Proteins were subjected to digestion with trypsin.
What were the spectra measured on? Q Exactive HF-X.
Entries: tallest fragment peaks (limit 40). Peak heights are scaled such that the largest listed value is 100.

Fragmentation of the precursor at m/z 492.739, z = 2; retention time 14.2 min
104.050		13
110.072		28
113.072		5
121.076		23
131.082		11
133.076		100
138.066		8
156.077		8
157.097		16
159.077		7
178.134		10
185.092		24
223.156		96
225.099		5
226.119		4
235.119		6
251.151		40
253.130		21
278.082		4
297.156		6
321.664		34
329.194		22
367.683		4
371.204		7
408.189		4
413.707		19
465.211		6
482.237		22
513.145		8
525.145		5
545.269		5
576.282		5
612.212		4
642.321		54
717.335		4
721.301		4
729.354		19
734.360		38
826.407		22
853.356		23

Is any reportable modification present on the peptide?
The answer is no.

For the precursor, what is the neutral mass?
Evaluating 2 × (m/z − 1.00728) gives 983.463 Da.

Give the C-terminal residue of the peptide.
Arginine, written R.

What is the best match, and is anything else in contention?
GTPSPTDGPR
Match probability: 99%

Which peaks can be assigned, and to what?
329.194 y3
545.269 y5
642.321 y6
321.664 y6 2+
729.354 y7
826.407 y8
413.707 y8 2+
159.077 b2
131.082 a2

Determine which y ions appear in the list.
y3, y5, y6, y7 and y8.

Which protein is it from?
Large-conductance mechanosensitive channel (mscL, P9WJN5, Mycobacterium tuberculosis), residues 136 to 145.

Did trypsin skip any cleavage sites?
Zero.